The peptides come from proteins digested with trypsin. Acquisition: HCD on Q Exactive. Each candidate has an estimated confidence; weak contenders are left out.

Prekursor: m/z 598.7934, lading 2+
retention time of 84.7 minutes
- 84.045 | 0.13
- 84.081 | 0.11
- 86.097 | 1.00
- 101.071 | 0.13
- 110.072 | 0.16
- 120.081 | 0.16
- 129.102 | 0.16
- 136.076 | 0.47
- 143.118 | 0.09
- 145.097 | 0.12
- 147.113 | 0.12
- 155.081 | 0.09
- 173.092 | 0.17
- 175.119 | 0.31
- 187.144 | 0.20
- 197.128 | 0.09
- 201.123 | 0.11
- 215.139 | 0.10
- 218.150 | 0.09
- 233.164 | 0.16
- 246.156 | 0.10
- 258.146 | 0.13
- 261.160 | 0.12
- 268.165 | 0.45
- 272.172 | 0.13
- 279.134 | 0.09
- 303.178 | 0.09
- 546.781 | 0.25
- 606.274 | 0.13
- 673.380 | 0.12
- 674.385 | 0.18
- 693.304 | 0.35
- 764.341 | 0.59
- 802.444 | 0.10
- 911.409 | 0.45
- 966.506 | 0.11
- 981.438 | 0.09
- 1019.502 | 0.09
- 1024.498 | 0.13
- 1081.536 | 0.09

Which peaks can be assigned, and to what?
86.097 [immonium L/I] | 764.341 [y(8)] | 268.165 [b(3)-H2O] | 911.409 [y(9)] | 693.304 [y(7)] | 187.144 [TL-CO internal] | 173.092 [b(2)] | 120.081 [immonium F] | 129.102 [y(1)-H2O] | 233.164 [LF-CO internal] | 84.045 [immonium E-H2O] | 1024.498 [y(10)] | 606.274 [y(6)] | 261.160 [LF internal] | 145.097 [a(2)] | 147.113 [y(1)] | 84.081 [immonium K-NH3] | 201.123 [y(2)-NH3] | 215.139 [TL internal] | 155.081 [b(2)-H2O] | 197.128 [TL-H2O internal] | 218.150 [y(2)]

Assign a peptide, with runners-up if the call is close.
* ATLFASSGDEAK, 99%

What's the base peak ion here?
mz=86.097; ion=immonium L/I; description=the immonium ion of leucine or isoleucine

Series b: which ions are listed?
b2.

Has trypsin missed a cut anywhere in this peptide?
Count: 0.

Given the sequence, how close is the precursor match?
The calculated m/z comes out at 598.7933, for an error of +0.1 ppm.